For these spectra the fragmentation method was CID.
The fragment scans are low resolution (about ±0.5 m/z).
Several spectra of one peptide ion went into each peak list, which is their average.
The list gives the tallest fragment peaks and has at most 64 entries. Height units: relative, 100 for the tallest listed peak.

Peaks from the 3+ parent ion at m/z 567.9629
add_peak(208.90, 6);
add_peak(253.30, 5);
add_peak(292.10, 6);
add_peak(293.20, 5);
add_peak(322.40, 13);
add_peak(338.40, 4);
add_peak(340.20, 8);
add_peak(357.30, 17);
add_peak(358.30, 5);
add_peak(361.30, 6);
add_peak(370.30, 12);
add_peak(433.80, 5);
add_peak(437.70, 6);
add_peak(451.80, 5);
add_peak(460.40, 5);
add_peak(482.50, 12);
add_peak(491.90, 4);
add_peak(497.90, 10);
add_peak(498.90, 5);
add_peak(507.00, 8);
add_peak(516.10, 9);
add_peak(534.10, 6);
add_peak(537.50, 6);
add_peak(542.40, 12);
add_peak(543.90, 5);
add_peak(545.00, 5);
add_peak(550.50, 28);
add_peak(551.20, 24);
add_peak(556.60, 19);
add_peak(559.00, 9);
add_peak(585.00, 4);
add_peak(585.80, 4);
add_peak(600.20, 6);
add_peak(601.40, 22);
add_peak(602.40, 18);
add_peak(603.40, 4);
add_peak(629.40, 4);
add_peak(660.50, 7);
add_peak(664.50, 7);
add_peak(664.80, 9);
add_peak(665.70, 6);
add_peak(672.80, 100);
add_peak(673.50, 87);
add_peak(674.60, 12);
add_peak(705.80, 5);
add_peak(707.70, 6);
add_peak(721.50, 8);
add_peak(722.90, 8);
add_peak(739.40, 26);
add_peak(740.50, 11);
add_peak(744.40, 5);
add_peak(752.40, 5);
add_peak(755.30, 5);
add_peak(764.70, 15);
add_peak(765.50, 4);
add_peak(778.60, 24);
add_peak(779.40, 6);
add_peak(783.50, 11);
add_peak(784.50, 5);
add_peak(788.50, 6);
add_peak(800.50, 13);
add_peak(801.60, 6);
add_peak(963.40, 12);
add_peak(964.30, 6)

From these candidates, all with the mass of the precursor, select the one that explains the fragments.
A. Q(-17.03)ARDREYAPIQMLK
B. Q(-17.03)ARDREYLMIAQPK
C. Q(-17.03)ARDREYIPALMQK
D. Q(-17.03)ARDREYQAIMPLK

Best fit: D
For the b and y ions, the match counts are 8 for A, 9 for B, 8 for C and 14 for D.

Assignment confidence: 99%
Peak assignments: b11++ (673.50), b6 (739.40), b9++ (551.20), b13++ (778.60), y5 (601.40), y3 (357.30), y7 (800.50), b6++ (370.30), b9-H2O++ (542.40), y8++ (482.50), b6 13C (740.50), y7-NH3 (783.50), b8++ (516.10), b11-NH3++ or b11-H2O++ (664.80), y3-NH3 (340.20), y7 13C (801.60), y7-NH3 13C (784.50), b7++ (451.80), y3 13C (358.30)